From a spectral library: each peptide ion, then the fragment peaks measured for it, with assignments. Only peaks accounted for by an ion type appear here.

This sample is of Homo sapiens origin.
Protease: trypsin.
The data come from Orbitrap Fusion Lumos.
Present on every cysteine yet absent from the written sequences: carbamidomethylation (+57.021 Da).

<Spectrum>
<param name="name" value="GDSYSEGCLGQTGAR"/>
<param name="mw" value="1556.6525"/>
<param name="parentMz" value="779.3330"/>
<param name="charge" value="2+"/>
<peak_mz>919.450 1135.527 1048.494 589.312 702.397 136.077 862.427 404.231 1117.522 303.180 260.090 532.286 242.079 158.093</peak_mz>
<i>1.000 0.854 0.607 0.528 0.363 0.354 0.252 0.146 0.136 0.133 0.130 0.075 0.073 0.054</i>
<ann>"y9" "y11" "y10" "y6" "y7" "immonium Y" "y8" "y4" "y11-H2O" "y3" "b3" "y5" "b3-H2O" "y1-NH3"</ann>
</Spectrum>
Match confidence: almost certain, 99%

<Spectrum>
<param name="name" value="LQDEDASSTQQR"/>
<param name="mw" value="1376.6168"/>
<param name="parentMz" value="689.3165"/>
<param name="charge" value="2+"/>
<peak_mz>1136.493 242.152 706.356 777.393 892.419 225.125 1021.461 532.292</peak_mz>
<i>1.000 0.457 0.377 0.233 0.233 0.156 0.119 0.098</i>
<ann>"y10" "b2" "y6" "y7" "y8" "b2-NH3" "y9" "y4"</ann>
</Spectrum>
Match confidence: almost certain, 99%

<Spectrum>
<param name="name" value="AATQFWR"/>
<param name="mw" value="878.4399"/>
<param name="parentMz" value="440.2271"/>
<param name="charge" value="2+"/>
<peak_mz>508.272 737.381 636.332 115.087 175.120 120.082 619.306 361.202 143.083 395.707 230.116 808.421 212.105 344.175 790.409 159.093 431.225 360.188 244.132</peak_mz>
<i>1.000 0.805 0.575 0.428 0.368 0.300 0.288 0.278 0.236 0.232 0.216 0.130 0.099 0.095 0.074 0.070 0.070 0.064 0.063</i>
<ann>"y3" "y5" "y4" "a2" "y1" "immonium F" "y4-NH3" "y2" "b2" "y6-H2O++" "int(TQ)" "y6" "int(TQ-H2O)" "y2-NH3" "y6-H2O" "immonium W" "parent-H2O++" "y5-H2O++" "b3"</ann>
</Spectrum>
Match confidence: almost certain, 99%